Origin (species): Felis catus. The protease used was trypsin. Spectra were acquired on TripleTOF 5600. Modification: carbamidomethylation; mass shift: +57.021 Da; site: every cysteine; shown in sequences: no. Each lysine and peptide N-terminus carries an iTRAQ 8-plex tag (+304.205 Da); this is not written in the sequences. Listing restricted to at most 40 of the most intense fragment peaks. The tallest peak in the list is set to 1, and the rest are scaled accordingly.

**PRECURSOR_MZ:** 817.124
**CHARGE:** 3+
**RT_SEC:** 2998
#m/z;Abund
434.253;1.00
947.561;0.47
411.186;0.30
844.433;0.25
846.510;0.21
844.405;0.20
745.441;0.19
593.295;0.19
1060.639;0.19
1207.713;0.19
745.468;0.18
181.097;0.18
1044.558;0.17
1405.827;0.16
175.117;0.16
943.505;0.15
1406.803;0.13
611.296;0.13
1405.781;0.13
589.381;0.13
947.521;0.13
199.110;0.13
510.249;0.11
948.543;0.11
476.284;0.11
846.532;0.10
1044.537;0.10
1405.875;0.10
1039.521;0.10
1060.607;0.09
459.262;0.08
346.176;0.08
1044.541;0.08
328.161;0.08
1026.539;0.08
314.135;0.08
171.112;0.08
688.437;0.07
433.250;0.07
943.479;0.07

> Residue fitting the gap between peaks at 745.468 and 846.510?
The residue matching the gap of 101.042 is threonine (T), residue mass 101.048.

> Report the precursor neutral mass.
Mass (neutral) 2448.350 Da, computed as (m/z − 1.00728) × 3.

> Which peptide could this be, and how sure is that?
#1 EPPTDVTPTFLTTGVLSTLR | 99%

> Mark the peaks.
171.112,int(PT-CO)
175.117,y1
181.097,int(PT-H2O)
199.110,int(PT)
314.135,int(PTD)
346.176,int(PTF)
411.186,int(PPTD)
434.253,b1
459.262,y4-NH3
476.284,y4
688.437,y6
745.468,y7
844.433,b5
846.510,y8
943.505,b6
947.561,y9
1026.539,b7-H2O
1044.558,b7
1060.639,y10
1207.713,y11
1405.827,y13

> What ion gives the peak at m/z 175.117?
m/z 175.117 is assigned as y1, that is, the last residue (R), charge 1+.

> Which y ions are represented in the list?
y1, y4, y6, y7, y8, y9, y10, y11 and y13.

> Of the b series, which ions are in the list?
b1, b5, b6 and b7.

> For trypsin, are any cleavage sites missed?
Count: 0.